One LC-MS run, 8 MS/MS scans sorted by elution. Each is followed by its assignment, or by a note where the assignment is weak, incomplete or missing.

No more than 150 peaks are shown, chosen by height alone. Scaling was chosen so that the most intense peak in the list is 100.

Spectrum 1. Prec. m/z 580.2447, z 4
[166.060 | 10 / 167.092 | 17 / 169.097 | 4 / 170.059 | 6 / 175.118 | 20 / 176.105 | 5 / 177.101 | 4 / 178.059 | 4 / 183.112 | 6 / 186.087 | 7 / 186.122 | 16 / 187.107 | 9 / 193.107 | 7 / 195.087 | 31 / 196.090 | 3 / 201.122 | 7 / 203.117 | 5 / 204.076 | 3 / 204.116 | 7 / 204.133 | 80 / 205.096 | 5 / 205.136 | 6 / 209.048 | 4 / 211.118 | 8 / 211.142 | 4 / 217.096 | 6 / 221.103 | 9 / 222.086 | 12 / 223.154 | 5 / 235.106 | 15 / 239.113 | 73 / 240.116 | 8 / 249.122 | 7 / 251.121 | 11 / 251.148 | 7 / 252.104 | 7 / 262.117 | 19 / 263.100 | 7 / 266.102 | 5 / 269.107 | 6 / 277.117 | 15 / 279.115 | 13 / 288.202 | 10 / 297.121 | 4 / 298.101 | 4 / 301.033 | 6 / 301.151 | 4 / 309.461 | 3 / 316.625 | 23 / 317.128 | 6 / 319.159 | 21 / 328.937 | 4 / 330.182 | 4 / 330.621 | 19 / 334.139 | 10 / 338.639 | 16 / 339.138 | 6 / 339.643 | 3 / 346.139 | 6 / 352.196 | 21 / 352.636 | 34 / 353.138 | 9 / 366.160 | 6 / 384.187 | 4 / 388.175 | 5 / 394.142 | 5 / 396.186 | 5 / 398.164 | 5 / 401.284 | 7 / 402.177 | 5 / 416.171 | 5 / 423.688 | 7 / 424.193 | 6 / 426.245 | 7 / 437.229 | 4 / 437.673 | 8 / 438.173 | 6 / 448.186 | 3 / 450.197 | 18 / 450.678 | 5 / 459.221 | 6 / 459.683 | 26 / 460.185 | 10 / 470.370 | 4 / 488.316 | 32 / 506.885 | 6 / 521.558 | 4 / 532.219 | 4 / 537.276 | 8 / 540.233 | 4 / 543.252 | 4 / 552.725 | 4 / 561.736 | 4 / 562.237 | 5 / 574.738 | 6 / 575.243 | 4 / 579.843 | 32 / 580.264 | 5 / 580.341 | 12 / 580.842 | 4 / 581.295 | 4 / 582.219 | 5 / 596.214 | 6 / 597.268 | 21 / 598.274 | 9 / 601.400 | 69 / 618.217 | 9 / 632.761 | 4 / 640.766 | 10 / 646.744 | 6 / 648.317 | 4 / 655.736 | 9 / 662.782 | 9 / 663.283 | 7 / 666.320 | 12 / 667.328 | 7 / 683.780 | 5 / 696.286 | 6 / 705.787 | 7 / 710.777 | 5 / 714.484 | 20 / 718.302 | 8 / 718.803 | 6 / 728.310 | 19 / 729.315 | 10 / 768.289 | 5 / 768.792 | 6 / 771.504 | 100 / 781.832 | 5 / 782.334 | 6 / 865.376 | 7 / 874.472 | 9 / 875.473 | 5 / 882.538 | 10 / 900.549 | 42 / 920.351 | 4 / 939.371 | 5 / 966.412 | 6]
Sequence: THIGQEVDFTWTHMFMDGK and a calcium ion in place of two protons (+37.947 Da), position not fixed by the fragments
How sure: probable, 90%
Competing matches: n/a
Interpreted peaks: 204.133 (y2), 239.113 (b2), 352.636 (b6^2), 459.683 (b8^2), 319.159 (y3), 597.268 (y5), 352.196 (b3), 728.310 (y6), 450.197 (y4), 186.122 (y2-H2O), 460.185 (b8^2+i), 729.315 (y6+i), 353.138 (b6^2+i), 598.274 (y5+i), 187.107 (y2-NH3), 221.103 (b2-H2O), 537.276 (b5), 211.118 (a2), 718.302 (b12-H2O^2), 240.116 (b2+i), 966.412 (y8), 574.738 (b10-H2O^2), 205.136 (y2+i), 718.803 (b12-H2O^2+i), 416.171 (internal-HMF), 450.678 (b8-H2O^2), 394.142 (internal-FMD), 301.151 (y3-H2O), 575.243 (b10-H2O^2+i)

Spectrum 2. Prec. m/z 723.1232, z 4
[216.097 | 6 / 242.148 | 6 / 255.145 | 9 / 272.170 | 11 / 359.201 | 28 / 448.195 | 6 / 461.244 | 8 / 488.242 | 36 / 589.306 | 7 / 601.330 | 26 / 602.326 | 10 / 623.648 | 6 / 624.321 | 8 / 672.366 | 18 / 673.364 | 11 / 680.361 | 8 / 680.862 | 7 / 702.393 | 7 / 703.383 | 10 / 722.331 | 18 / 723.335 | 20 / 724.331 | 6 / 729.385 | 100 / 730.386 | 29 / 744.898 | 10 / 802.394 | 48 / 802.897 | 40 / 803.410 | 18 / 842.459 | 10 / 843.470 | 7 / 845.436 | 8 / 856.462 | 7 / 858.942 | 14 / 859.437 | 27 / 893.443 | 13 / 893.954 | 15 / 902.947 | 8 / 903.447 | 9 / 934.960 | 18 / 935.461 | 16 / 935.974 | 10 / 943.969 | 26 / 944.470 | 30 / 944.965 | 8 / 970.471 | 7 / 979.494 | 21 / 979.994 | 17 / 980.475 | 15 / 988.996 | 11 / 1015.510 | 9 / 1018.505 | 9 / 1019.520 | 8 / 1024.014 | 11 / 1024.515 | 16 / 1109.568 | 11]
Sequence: SDGTPWRPIVHIEDISTAAIGALESPR at M+1
How sure: outside chance, 35%
Competing matches: n/a
Interpreted peaks: 729.385 (y7), 802.394 (b14^2), 802.897 (b14^2+i), 488.242 (y4), 944.470 (b17-H2O^2+i), 730.386 (y7+i), 359.201 (y3), 859.437 (b15^2+i), 943.969 (b17-H2O^2), 601.330 (y5), 979.494 (b18-H2O^2), 672.366 (y6), 979.994 (b18-H2O^2+i), 1024.515 (b19^2+i), 858.942 (b15^2), 893.443 (b16-H2O^2), 272.170 (y2), 1024.014 (b19^2), 1109.568 (b10), 673.364 (y6+i), 842.459 (y8), 1015.510 (b19-NH3^2), 255.145 (y2-NH3), 944.965 (b17-H2O^2+2i), 680.361 (b12^2), 680.862 (b12^2+i), 242.148 (internal-AIG)

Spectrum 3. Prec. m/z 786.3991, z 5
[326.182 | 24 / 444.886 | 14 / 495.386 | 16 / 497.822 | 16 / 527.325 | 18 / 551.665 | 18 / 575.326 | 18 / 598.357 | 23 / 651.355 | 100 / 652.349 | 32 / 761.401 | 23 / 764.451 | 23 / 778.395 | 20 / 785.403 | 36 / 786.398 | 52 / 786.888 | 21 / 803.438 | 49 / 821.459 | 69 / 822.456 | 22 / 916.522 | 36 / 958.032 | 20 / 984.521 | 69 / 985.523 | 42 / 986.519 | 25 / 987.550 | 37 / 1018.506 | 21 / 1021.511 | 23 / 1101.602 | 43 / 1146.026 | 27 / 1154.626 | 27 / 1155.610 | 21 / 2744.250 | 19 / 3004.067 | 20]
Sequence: LKDVAAYEQWYQTPHAYPQLLQEAVYGLPELHR at M+1
How sure: favoured, 70%
Competing matches: LKDVAAYEQWYQ[+0.9840]TPHAYPQLLQEAVYGLPELHR (outside chance, 5%); LKDVAAYEQWYQTPHAYPQ[+0.9840]LLQEAVYGLPELHR (outside chance, 5%)
Either deamidation, or the instrument picked a heavier isotope.
Interpreted peaks for the first candidate: 651.355 (y5), 984.521 (y8), 821.459 (y7), 803.438 (y7-H2O), 985.523 (y8+i), 1154.626 (y10), 986.519 (y8+2i), 326.182 (y5^2), 598.357 (b6), 764.451 (y6), 822.456 (y7+i), 1018.506 (b9), 527.325 (b5)

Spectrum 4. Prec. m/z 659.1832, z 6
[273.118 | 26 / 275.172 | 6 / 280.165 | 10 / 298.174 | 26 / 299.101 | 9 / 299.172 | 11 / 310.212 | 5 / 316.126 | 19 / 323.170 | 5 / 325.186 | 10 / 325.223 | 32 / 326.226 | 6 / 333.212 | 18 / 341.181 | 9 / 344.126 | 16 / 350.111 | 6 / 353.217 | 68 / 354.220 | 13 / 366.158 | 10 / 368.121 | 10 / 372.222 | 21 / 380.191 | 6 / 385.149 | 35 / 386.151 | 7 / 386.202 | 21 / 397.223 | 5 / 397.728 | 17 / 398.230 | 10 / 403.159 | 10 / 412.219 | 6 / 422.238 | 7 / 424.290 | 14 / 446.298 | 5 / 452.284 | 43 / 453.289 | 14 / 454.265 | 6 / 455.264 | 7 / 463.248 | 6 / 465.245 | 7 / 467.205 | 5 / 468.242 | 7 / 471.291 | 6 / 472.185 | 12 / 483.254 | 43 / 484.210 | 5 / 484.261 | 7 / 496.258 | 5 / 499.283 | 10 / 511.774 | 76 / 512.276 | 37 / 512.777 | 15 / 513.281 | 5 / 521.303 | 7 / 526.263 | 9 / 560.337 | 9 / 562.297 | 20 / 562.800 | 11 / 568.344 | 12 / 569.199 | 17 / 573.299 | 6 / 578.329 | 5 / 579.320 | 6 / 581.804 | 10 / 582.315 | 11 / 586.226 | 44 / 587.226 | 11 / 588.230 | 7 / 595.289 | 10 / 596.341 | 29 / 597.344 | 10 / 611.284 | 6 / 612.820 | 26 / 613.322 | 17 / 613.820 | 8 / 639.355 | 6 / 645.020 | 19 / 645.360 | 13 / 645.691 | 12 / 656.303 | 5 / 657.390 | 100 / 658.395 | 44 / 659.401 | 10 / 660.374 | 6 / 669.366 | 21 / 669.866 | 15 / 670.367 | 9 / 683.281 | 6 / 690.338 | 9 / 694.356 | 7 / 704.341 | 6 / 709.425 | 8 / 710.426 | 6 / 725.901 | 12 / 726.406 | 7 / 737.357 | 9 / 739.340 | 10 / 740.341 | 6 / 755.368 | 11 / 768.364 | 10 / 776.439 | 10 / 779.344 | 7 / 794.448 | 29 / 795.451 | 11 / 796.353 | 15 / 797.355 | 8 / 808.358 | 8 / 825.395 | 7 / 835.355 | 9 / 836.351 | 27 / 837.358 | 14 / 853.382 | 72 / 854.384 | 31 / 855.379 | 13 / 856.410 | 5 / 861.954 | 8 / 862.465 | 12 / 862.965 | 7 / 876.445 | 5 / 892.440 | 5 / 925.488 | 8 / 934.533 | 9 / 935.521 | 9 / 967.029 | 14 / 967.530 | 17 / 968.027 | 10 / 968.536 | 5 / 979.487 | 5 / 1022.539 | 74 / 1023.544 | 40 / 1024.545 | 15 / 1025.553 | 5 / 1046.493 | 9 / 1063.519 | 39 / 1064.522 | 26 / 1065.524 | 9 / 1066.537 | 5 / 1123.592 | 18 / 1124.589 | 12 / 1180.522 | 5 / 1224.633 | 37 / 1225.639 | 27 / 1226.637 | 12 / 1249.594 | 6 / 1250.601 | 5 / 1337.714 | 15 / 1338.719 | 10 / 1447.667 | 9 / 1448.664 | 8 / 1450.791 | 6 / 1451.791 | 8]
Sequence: GPIPMDGANPIWESVPGVVVPLSGQLITTPMHPNISVK at M+2
How sure: probable, 90%
Competing matches: n/a
Calculated mass: 3947.0689 Da
Interpreted peaks: 657.390 (y6), 511.774 (y9^2), 1022.539 (y9), 853.382 (b9), 353.217 (internal-VPGV), 586.226 (internal-PMDGAN), 658.395 (y6+i), 483.254 (internal-PLSGQ), 452.284 (internal-PGVVV), 1023.544 (y9+i), 1063.519 (b11), 512.276 (y9^2+i), 1224.633 (y11), 385.149 (internal-WES-H2O), 854.384 (b9+i), 596.341 (internal-PLSGQL), 794.448 (y7), 836.351 (b9-NH3), 1225.639 (y11+i), 612.820 (y11^2), 298.174 (internal-PLS), 1064.522 (b11+i), 273.118 (internal-SGQ), 386.202 (internal-LSGQ), 669.366 (y12^2), 562.297 (y10^2), 316.126 (internal-WE), 645.020 (y18^3), 333.212 (y3), 1123.592 (y10), 397.728 (y7^2), 613.322 (y11^2+i), 967.530 (y18^2+i), 344.126 (internal-PMD), 512.777 (y9^2+2i), 1337.714 (y12), 1024.545 (y9+2i), 669.866 (y12^2+i), 837.358 (b9-NH3+i), 967.029 (y18^2), 453.289 (internal-PGVVV+i), 354.220 (internal-VPGV+i), 645.360 (y18^3+i), 645.691 (y18^3+2i), 725.901 (y13^2), 1124.589 (y10+i), 1226.637 (y11+2i), 472.185 (internal-PMDGA), 299.172 (internal-GQL), 587.226 (internal-PMDGAN+i), 562.800 (y10^2+i), 795.451 (y7+i), 403.159 (internal-WES), 659.401 (y6+2i), 366.158 (internal-PMH), 597.344 (internal-PLSGQL+i), 776.439 (y7-H2O), 1338.719 (y12+i), 325.186 (internal-NPI), 968.027 (y18^2+2i), 280.165 (internal-PLS-H2O), 398.230 (y7^2+i), 739.340 (b8), 1447.667 (b14-H2O), 690.338 (internal-PMHPNI), 526.263 (internal-PIWE), 1065.524 (b11+2i), 1046.493 (b11-NH3), 560.337 (y5), 341.181 (internal-SVPG), 670.367 (y12^2+2i), 1448.664 (b14-H2O+i), 861.954 (y16^2), 925.488 (y8), 613.820 (y11^2+2i), 1451.791 (y13+i), 726.406 (y13^2+i), 484.261 (internal-PLSGQ+i), 386.151 (internal-WES-H2O+i), 588.230 (internal-PMDGAN+2i), 740.341 (b8+i), 611.284 (b6), 1249.594 (b12), 412.219 (internal-PNIS), 463.248 (y8^2), 1450.791 (y13), 310.212 (internal-VPL), 446.298 (y4), 467.205 (internal-TPMH), 496.258 (b5), 968.536 (y18^2+3i), 397.223 (internal-PIW), 1250.601 (b12+i), 1025.553 (y9+3i), 513.281 (y9^2+3i)

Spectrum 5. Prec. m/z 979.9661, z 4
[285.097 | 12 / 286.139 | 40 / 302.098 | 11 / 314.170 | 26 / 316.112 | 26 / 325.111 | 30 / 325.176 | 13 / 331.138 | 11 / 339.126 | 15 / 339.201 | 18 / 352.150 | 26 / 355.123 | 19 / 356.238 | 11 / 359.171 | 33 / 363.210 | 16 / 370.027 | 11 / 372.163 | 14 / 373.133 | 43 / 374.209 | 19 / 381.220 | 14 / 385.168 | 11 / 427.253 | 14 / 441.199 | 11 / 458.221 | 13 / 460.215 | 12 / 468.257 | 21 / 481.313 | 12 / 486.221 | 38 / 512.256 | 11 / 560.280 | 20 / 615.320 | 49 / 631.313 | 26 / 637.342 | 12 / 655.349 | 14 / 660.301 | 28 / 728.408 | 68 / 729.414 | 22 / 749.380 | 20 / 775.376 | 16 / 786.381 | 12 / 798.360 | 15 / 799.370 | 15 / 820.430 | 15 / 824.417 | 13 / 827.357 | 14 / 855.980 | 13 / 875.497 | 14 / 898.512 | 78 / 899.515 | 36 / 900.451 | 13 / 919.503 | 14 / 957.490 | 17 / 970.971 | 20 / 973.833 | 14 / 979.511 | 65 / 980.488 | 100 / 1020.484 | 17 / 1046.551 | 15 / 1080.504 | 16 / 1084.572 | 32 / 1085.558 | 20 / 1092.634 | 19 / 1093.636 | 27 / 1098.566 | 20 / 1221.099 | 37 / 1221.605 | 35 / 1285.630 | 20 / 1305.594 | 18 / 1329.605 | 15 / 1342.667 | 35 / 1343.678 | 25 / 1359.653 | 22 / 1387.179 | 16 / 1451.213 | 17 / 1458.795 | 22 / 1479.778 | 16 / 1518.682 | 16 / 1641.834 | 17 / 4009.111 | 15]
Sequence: LGDEAPNFTAETTEGTIN[+0.9840]FHEWLGNSWGILFSHPK
How sure: favoured, 75%
Competing matches: n/a
Interpreted peaks: 898.512 (y8), 728.408 (y6), 615.320 (y5), 373.133 (internal-GDEA), 286.139 (b3), 486.221 (b5), 1221.099 (y21^2), 899.515 (y8+i), 1342.667 (y12), 1221.605 (y21^2+i), 359.171 (internal-PNF), 1084.572 (y9), 660.301 (internal-PNFTAE), 316.112 (internal-DEA), 1343.678 (y12+i), 729.414 (y6+i), 468.257 (y4), 1285.630 (y22^2), 1451.213 (y25^2), 1641.834 (y14), 363.210 (y3-H2O), 1329.605 (b13-H2O), 827.357 (b8-NH3), 381.220 (y3), 372.163 (internal-FSH), 458.221 (a5), 460.215 (internal-PNFT), 302.098 (internal-GDE), 331.138 (internal-SWG)

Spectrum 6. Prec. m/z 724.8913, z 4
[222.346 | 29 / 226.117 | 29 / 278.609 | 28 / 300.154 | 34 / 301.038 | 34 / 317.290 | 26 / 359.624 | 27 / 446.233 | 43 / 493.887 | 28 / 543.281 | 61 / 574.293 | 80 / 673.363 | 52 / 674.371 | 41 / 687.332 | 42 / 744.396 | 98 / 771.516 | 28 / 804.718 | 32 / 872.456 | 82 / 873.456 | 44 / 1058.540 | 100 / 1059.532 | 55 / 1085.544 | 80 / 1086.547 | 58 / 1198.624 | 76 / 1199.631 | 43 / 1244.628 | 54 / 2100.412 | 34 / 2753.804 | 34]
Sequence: GELVKDGTDVAIIAIGVSVWQAVQAAER at M+1
How sure: probable, 90%
Competing matches: n/a
Calculated mass: 2894.5502 Da
Interpreted peaks: 1058.540 (y9), 744.396 (y7), 872.456 (y8), 574.293 (y5), 1085.544 (b11), 1198.624 (b12), 543.281 (b11^2), 1086.547 (b11+i), 1244.628 (y11), 673.363 (y6), 873.456 (y8+i), 1199.631 (b12+i), 446.233 (y4), 674.371 (y6+i), 300.154 (b3)

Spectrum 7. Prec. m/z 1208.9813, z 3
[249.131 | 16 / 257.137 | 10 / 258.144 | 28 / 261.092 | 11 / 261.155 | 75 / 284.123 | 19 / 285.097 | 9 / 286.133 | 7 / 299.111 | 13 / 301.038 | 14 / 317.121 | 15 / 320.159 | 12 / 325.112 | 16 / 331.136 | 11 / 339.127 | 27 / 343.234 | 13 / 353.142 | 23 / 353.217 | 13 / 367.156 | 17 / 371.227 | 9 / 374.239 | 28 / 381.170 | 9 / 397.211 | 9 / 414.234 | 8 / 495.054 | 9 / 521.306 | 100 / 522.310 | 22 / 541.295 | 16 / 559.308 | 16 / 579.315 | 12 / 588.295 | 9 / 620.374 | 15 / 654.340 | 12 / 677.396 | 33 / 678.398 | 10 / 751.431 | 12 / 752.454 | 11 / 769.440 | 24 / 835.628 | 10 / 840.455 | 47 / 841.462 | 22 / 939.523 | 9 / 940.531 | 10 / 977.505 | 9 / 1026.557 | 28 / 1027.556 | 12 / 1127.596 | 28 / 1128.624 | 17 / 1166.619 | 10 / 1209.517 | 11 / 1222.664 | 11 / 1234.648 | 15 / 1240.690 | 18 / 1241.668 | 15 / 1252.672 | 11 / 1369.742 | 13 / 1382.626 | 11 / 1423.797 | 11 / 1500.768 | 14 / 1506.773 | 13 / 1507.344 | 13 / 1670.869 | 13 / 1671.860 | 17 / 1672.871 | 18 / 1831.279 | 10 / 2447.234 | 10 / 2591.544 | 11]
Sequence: TVGITSPLPADLSLGLGSSSVGLMELTSVYGVFLNK at M+2
How sure: secure, 99%
Competing matches: n/a
Calculated mass: 3621.9216 Da
Interpreted peaks: 521.306 (y4), 261.155 (y2), 840.455 (y7), 677.396 (y6), 1127.596 (y10), 258.144 (b3), 1026.557 (y9), 374.239 (y3), 769.440 (b8), 522.310 (y4+i), 841.462 (y7+i), 284.123 (internal-PAD), 1672.871 (y15+2i), 1240.690 (y11), 1671.860 (y15+i), 541.295 (b6-H2O), 559.308 (b6), 1234.648 (b13-H2O), 620.374 (y5), 1500.768 (y13), 343.234 (a4), 1369.742 (y12), 353.217 (b4-H2O), 1670.869 (y15), 320.159 (internal-VYG), 1027.556 (y9+i), 751.431 (b8-H2O), 1252.672 (b13), 1222.664 (y11-H2O), 678.398 (y6+i), 940.531 (y8+i), 371.227 (b4), 939.523 (y8)

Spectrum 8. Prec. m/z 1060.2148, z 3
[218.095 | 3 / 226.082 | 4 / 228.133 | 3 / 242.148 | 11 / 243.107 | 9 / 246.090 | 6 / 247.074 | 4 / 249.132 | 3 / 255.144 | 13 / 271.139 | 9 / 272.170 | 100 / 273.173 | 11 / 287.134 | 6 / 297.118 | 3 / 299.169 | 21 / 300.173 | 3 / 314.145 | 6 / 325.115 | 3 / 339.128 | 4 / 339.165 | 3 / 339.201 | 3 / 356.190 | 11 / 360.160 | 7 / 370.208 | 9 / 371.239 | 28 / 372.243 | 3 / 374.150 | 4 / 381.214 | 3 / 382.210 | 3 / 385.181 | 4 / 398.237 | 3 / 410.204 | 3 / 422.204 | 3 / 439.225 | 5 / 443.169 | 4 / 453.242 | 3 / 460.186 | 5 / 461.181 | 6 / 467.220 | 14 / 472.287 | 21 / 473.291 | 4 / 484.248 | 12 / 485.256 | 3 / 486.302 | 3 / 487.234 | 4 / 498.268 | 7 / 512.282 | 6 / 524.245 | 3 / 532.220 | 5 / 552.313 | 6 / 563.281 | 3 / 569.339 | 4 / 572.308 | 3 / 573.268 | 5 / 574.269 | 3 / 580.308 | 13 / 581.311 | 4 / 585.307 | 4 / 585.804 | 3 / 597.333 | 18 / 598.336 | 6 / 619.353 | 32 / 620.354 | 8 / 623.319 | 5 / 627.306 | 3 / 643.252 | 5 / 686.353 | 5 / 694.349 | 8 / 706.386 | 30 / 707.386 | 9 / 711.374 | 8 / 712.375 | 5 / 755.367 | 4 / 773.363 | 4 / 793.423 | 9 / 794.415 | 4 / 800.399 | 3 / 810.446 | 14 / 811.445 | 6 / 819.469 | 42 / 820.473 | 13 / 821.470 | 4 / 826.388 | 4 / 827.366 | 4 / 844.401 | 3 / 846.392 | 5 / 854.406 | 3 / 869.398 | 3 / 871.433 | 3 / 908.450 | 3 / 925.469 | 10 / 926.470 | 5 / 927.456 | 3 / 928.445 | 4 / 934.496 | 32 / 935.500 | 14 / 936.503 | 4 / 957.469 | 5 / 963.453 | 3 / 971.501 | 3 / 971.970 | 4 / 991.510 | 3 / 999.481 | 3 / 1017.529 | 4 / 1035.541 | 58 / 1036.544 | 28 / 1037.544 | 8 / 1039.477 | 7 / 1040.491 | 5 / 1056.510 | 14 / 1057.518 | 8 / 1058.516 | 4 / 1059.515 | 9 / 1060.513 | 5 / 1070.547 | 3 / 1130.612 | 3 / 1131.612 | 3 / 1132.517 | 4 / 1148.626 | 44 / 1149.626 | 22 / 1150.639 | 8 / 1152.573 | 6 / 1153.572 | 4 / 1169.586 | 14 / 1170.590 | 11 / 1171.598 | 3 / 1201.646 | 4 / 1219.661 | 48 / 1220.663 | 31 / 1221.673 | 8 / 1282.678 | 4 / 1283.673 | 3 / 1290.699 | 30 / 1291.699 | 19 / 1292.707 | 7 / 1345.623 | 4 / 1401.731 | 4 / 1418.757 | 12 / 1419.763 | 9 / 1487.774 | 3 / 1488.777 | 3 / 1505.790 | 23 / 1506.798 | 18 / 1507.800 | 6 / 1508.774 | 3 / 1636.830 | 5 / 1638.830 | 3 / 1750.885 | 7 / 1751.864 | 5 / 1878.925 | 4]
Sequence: VAQANINVDMIIQNM[+15.9949]SQAALTDLSFTVPR at M+2
How sure: probable, 85%
Competing matches: n/a
Calculated mass: 3175.6006 Da
Interpreted peaks: 272.170 (y2), 1035.541 (y9), 1219.661 (y11), 1148.626 (y10), 819.469 (y7), 619.353 (y5), 934.496 (y8), 1220.663 (y11+i), 1290.699 (y12), 706.386 (y6), 1036.544 (y9+i), 371.239 (y3), 1505.790 (y14), 1149.626 (y10+i), 299.169 (b3), 472.287 (y4), 1291.699 (y12+i), 1506.798 (y14+i), 597.333 (b6), 1169.586 (b11), 810.446 (b8), 1056.510 (b10), 467.220 (b5-NH3), 935.500 (y8+i), 820.473 (y7+i), 580.308 (b6-NH3), 255.144 (y2-NH3), 1418.757 (y13), 484.248 (b5), 356.190 (internal-IQN), 273.173 (y2+i), 1170.590 (b11+i), 242.148 (internal-IQ), 925.469 (b9), 707.386 (y6+i), 243.107 (internal-QN), 793.423 (b8-NH3), 370.208 (b4), 271.139 (internal-AQA), 1419.763 (y13+i), 1057.518 (b10+i), 1221.673 (y11+2i), 1037.544 (y9+2i), 694.349 (b7-NH3), 1150.639 (y10+2i), 711.374 (b7), 620.354 (y5+i), 1039.477 (b10-NH3), 1292.707 (y12+2i), 360.160 (internal-DMI), 1152.573 (b11-NH3), 287.134 (internal-SQA), 811.445 (b8+i), 314.145 (internal-QAN), 598.336 (b6+i), 1507.800 (y14+2i), 926.470 (b9+i), 712.375 (b7+i), 460.186 (internal-NVDM), 1282.678 (b12), 821.470 (y7+2i), 1017.529 (y9-H2O), 1201.646 (y11-H2O), 581.311 (b6-NH3+i), 473.291 (y4+i), 1401.731 (y13-NH3), 936.503 (y8+2i), 247.074 (internal-DM), 385.181 (internal-AQAN), 1153.572 (b11-NH3+i), 1058.516 (b10+2i), 569.339 (a6), 372.243 (y3+i), 908.450 (b9-NH3), 1130.612 (y10-H2O), 300.173 (b3+i), 228.133 (y4-NH3^2), 1171.598 (b11+2i), 1487.774 (y14-H2O), 1131.612 (y10-H2O+i), 1488.777 (y14-H2O+i), 1283.673 (b12+i)

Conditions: The sample was taken from Nitrospira moscoviensis. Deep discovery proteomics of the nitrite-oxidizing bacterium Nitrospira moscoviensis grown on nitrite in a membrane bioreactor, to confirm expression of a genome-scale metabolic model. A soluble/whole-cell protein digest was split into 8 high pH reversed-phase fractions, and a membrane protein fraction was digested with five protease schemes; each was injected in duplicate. Recorded for this sample: run type: fraction series; strain: M-1; genome: NZ_CP011801.1; material: cells; medium: NOB mineral salts medium with nitrite; setting: membrane bioreactor, steady state; extract: soluble protein fraction, high pH reversed-phase fractionated; fraction: high pH fraction 8. Proteolysis was carried out with trypsin. Spectrometer: Q Exactive.